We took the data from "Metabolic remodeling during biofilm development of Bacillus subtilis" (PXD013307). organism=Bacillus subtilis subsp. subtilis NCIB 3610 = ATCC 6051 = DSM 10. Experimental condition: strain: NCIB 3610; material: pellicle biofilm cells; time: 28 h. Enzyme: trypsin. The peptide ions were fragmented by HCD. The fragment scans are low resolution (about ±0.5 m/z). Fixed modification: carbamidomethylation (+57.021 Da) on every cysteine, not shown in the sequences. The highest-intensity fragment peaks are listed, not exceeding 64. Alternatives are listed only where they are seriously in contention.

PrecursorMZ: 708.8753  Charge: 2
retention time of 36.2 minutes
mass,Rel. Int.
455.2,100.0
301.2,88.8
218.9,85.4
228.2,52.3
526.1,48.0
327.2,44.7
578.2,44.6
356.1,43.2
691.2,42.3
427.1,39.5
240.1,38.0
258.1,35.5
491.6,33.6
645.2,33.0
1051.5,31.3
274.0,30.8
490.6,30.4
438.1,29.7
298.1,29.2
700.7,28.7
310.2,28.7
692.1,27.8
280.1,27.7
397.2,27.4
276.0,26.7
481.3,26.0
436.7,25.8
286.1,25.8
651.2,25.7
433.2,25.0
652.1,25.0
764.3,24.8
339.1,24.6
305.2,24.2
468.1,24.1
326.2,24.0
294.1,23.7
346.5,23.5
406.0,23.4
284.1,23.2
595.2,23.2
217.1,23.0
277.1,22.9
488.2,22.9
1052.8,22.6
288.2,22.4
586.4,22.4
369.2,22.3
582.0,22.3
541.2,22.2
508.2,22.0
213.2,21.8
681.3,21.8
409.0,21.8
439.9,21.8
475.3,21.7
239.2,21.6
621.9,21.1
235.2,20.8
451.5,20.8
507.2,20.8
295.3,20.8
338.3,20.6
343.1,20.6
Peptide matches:
  KQVVPVLTDAM(+15.99)AE, probability 0.99
Modified residues: oxidation on M11
Calculated monoisotopic mass: 1415.7330 Da
Bonds covered: 6 of 12
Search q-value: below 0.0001
Neutral mass: 1415.736 Da
Order not shown by the fragments: K1-V3, P5-V6, T8-A10, A12-E13
Ion assignments:
| m/z | ion |
|---|---|
| 218.9 | y2 |
| 356.1 | b3 |
| 455.2 | b4 |
| 651.2 | b6 |
| 764.3 | b7 |
| 1051.5 | b10 |
| 239.2 | b2-H2O |
| 240.1 | b2-NH3 |
| 339.1 | b3-NH3 |
| 438.1 | b4-NH3 |